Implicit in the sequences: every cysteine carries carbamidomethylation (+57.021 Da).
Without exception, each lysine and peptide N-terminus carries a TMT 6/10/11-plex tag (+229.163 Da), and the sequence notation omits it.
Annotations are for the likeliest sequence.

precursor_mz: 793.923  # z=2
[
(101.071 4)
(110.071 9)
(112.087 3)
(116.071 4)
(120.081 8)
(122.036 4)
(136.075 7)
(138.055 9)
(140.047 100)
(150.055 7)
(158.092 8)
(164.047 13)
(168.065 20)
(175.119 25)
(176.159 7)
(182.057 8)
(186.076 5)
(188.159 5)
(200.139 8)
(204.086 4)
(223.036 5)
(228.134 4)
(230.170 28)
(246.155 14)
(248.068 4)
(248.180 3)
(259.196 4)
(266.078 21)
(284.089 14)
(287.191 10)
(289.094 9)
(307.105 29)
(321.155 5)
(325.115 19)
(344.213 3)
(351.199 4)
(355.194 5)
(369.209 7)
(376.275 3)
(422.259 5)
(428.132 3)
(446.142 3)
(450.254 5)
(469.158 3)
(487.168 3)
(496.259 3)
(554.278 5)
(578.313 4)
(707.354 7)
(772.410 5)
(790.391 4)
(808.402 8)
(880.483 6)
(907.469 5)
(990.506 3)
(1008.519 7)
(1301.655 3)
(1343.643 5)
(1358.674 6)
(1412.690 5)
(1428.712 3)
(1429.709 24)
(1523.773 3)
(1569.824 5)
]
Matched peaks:
230.170 → cleaved tag
175.119 → y(1)
287.191 → b(1)
808.402 → b(5)
158.092 → y(1)-17
1008.519 → b(7)
136.075 → immonium Y
707.354 → b(4)
880.483 → y(7)
450.254 → b(2)
422.259 → a(2)
321.155 → y(2)-17
907.469 → b(6)
101.071 → immonium Q
790.391 → b(5)-18
578.313 → b(3)
259.196 → a(1)
112.087 → immonium R-17
990.506 → b(7)-18
496.259 → y(8)-18(2+)
Sequence: GYQETVTIQYR
ID confidence: 0.99
Mods: only the fixed ones | Elemental formula: C68[13C]4H112N17[15N]O22 | Monoisotopic mass: 1585.8303 Da | Share of listed intensity explained: 26% | Bond coverage: 8 of 10 | Protein's organism: Nematostella vectensis

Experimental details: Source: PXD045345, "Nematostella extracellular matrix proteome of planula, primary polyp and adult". The sample was taken from Nematostella vectensis. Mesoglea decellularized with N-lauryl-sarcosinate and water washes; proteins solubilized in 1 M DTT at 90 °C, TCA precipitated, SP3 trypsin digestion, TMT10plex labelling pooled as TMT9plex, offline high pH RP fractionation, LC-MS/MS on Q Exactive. Experimental condition: material: decellularized mesoglea (extracellular matrix). Enzyme used for proteolysis: trypsin. The spectra were recorded on Q Exactive.